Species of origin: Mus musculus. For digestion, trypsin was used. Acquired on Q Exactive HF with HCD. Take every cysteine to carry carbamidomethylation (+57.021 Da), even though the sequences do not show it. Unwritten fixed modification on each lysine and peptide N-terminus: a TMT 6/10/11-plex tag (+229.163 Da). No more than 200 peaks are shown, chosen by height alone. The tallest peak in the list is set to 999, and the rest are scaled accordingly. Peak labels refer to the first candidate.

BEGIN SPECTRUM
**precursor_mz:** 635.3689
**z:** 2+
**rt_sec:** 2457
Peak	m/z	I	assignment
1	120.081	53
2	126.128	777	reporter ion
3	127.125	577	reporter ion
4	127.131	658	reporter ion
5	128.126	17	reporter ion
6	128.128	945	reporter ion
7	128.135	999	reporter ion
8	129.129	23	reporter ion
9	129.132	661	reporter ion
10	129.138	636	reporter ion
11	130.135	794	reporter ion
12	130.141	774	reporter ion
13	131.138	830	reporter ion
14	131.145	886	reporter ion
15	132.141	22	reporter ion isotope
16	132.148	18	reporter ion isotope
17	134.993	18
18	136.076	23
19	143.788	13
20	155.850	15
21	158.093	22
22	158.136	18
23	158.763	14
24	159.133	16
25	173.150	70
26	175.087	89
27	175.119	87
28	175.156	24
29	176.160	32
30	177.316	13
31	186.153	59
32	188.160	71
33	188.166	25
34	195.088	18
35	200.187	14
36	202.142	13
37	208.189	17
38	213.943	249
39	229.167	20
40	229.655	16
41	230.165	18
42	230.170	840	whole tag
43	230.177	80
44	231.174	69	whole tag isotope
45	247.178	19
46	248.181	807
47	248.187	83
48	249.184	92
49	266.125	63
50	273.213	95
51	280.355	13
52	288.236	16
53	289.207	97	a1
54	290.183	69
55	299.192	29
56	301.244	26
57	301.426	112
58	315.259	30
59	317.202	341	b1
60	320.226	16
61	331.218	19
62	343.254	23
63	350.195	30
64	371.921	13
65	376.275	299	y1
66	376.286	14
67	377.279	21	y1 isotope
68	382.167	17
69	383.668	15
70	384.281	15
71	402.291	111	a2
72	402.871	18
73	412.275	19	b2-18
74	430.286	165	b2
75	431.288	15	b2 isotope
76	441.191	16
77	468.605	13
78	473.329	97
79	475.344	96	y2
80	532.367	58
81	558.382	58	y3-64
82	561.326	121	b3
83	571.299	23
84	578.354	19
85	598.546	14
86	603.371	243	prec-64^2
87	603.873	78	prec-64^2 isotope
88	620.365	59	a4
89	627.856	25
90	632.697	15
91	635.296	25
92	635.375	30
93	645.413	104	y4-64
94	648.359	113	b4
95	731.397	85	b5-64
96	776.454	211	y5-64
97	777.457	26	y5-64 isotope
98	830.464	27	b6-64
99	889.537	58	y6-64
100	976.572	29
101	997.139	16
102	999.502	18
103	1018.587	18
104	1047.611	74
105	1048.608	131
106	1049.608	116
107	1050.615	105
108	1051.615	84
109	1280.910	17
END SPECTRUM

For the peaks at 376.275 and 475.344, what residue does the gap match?
Gap 99.069: valine (V), residue mass 99.068.

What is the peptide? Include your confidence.
SIMSM(ox)VK (99%)

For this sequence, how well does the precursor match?
We calculate m/z 635.3692, so the error is -0.4 ppm.

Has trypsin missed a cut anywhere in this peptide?
None present.

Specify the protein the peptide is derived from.
Protein O-GlcNAcase (Oga, Q9EQQ9), residues 649 to 655.